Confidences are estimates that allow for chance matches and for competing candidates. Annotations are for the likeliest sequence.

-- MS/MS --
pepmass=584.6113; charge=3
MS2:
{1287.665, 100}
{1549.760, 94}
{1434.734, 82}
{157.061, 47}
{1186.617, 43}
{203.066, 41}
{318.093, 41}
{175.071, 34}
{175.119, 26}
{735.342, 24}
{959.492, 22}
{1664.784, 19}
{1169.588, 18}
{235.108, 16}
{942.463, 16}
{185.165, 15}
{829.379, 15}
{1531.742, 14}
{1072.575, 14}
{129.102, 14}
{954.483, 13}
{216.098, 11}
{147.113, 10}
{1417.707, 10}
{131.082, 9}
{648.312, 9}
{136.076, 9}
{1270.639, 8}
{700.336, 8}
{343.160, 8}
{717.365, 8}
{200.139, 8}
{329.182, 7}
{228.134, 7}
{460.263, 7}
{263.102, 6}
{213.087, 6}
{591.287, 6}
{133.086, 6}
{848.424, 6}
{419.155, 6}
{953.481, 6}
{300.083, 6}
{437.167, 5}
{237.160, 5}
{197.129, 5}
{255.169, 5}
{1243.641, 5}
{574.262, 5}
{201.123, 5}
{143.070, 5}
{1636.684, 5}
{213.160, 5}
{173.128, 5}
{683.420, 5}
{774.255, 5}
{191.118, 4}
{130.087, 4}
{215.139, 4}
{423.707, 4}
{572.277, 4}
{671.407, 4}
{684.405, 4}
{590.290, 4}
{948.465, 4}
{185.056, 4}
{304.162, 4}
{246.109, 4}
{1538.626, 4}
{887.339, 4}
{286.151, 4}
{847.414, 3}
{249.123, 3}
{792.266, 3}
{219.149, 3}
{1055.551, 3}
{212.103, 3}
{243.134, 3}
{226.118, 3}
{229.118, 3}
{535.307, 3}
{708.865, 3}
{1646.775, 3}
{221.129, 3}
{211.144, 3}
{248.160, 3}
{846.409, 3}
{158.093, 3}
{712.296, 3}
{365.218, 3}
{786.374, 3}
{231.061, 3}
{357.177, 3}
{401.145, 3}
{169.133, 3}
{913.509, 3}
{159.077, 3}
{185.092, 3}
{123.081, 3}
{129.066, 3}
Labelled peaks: [(175.119, "y(1) +R"), (304.162, "y(2) +E"), (460.263, "y(3) +R"), (717.365, "y(5) +QE"), (846.409, "y(6) +E"), (423.707, "y(6)++"), (959.492, "y(7) +L"), (1072.575, "y(8) +L"), (1186.617, "y(9) +N"), (1287.665, "y(10) +T"), (1434.734, "y(11) +F"), (1549.760, "y(12) +D"), (1664.784, "y(13) +D"), (203.066, "b(2) +SD"), (318.093, "b(3) +D"), (158.093, "y(1)-NH3"), (286.151, "y(2)-H2O"), (572.277, "y(4)-NH3"), (700.336, "y(5)-NH3"), (829.379, "y(6)-NH3"), (942.463, "y(7)-NH3"), (1055.551, "y(8)-NH3"), (1169.588, "y(9)-NH3"), (1270.639, "y(10)-NH3"), (1417.707, "y(11)-NH3"), (708.865, "y(11)-H2O++"), (1531.742, "y(12)-H2O"), (1646.775, "y(13)-H2O"), (185.056, "b(2)-H2O"), (300.083, "b(3)-H2O"), (175.071, "a(2)"), (200.139, "internal-NL-CO"), (215.139, "internal-LE-CO"), (216.098, "internal-TN"), (221.129, "internal-FT-CO"), (228.134, "internal-NL"), (231.061, "internal-DD"), (235.108, "internal-DF-CO"), (243.134, "internal-LE"), (249.123, "internal-FT"), (263.102, "internal-DF"), (329.182, "internal-TNL")]
Plausible peptides:
- SDDFTNLLEQERER 0.99
Modified residues: none
Elemental formula: C72H114N22O29
Calculated monoisotopic mass: 1750.8122 Da
Matched intensity: 67%
Bond coverage: 12 of 13
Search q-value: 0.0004

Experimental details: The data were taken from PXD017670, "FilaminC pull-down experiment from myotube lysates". Organisms in this study: Homo sapiens and Mus musculus. Experimental condition: strain: C2 myotubes; material: myotube lysate pull-down eluate (gel band). The proteins had been digested by trypsin. MS instrument: Q Exactive. These are deconvoluted peaks, so an ion of higher charge, the precursor included, can appear at its 1+ m/z.